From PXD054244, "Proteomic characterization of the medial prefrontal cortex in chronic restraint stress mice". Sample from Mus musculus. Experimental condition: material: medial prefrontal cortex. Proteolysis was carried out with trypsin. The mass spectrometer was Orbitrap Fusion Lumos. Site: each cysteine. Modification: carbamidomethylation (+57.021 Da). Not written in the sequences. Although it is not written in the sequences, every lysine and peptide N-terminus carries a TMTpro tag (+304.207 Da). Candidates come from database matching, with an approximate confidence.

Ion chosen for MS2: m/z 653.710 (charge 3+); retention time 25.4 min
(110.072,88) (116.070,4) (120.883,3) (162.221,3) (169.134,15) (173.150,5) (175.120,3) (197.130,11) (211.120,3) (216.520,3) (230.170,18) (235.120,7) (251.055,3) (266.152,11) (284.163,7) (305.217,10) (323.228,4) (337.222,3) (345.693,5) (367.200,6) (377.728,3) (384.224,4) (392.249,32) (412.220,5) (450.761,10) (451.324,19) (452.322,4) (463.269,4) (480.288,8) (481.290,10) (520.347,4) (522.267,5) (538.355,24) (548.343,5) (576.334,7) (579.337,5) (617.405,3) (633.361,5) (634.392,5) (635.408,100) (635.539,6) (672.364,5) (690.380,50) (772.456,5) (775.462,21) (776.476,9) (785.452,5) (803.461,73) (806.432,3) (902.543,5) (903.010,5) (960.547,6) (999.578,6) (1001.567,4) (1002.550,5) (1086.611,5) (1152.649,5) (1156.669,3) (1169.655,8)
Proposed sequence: SPSGGLPVSTHPSK
Assignment confidence: 99%
PTMs: only the fixed ones
Backbone bonds with an ion: 11 of 13
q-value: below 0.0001
From protein: Protein piccolo (Pclo, Q9QYX7)
Position in protein: 2306-2319
Protein's organism: Mus musculus
Precursor neutral mass: 1958.108 Da
Order not shown by the fragments: P2-S3, P7-V8
Marked peaks: 635.408 y3 | 110.072 imm. H | 803.461 b6 | 690.380 b5 | 392.249 b1 | 538.355 y2 | 775.462 a6 | 451.324 y1 | 169.134 internal PV-CO | 197.130 internal PV | 266.152 internal PVS-H2O | 305.217 cleaved tag | 1169.655 b10-H2O | 284.163 internal PVS | 235.120 internal HP | 576.334 b3 | 999.578 b8 | 960.547 y6 | 522.267 internal PVSTH | 412.220 internal PSGGL | 785.452 b6-H2O | 772.456 y4 | 1086.611 b9 | 633.361 b4 | 672.364 b5-H2O | 548.343 a3 | 520.347 y2-H2O | 1156.669 y8 | 377.728 y4-H2O^2+ | 617.405 y3-H2O